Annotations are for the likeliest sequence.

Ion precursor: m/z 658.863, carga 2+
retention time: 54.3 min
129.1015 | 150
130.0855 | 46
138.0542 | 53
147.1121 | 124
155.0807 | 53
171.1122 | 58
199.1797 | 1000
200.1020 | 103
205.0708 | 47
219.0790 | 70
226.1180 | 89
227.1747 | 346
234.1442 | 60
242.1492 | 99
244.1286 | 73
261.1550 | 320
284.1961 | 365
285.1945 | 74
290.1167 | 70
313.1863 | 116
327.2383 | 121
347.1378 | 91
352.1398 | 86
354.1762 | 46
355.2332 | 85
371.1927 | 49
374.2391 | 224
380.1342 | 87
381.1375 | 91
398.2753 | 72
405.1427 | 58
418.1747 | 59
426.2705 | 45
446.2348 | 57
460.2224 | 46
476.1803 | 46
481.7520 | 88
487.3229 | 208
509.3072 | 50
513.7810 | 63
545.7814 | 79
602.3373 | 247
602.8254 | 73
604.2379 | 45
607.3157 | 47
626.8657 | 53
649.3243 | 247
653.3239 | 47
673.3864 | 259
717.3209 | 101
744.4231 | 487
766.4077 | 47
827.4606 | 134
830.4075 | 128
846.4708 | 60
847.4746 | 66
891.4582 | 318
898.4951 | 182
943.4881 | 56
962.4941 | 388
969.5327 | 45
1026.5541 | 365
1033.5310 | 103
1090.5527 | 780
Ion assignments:
| m/z | ion |
|---|---|
| 147.1121 | y1 |
| 261.1550 | y2 |
| 374.2391 | y3 |
| 487.3229 | y4 |
| 673.3864 | y6 |
| 744.4231 | y7 |
| 891.4582 | y8 |
| 446.2348 | y8 2+ |
| 962.4941 | y9 |
| 481.7520 | y9 2+ |
| 1033.5310 | y10 |
| 1090.5527 | y11 |
| 545.7814 | y11 2+ |
| 227.1747 | b2 |
| 284.1961 | b3 |
| 355.2332 | b4 |
| 426.2705 | b5 |
| 830.4075 | b9 |
| 943.4881 | b10 |
| 129.1015 | y1-H2O |
| 130.0855 | y1-NH3 |
| 244.1286 | y2-NH3 |
| 827.4606 | y8-CH4SO |
| 898.4951 | y9-CH4SO |
| 969.5327 | y10-CH4SO |
| 1026.5541 | y11-CH4SO |
| 513.7810 | y11-CH4SO 2+ |
| 509.3072 | b6-CH4SO |
| 766.4077 | b9-CH4SO |
| 199.1797 | a2 |
| 327.2383 | a4 |
| 398.2753 | a5 |
| 626.8657 | prec-CH4SO 2+ |
| 171.1122 | int. LG |
| 200.1020 | int. GAA |
| 219.0790 | int. AM(ox) |
| 242.1492 | int. LGA |
| 290.1167 | int. AAM(ox) |
| 313.1863 | int. LGAA |
| 347.1378 | int. GAAM(ox) |
| 371.1927 | int. AADI |
| 405.1427 | int. M(ox)AAD |
Candidate sequences:
* LLGAAM(ox)AADILNK (0.99)
Modified residues: oxidation on M6
Elemental formula: C57H101N15O18S
Calculated mass: 1315.7170 Da
Share of listed intensity explained: 81%
Backbone bonds with an ion: 10 of 12
Precursor neutral mass: 1315.711 Da
Order not fixed by the main ion series: A8-D9

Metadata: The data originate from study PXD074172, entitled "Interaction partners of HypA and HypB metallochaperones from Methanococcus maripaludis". Derived from Methanococcus maripaludis. The study identifies proteins that interact with the nickel metallochaperones HypA and HypB in the methanogen Methanococcus maripaludis. Strep-tagged HypA or HypB was overexpressed in M. maripaludis and affinity purified, and co-purifying proteins were identified by LC-MS/MS. Experimental condition: material: Strep-Tactin affinity-purified protein complexes. The proteins underwent trypsin digestion. These spectra were measured on Orbitrap Fusion Lumos.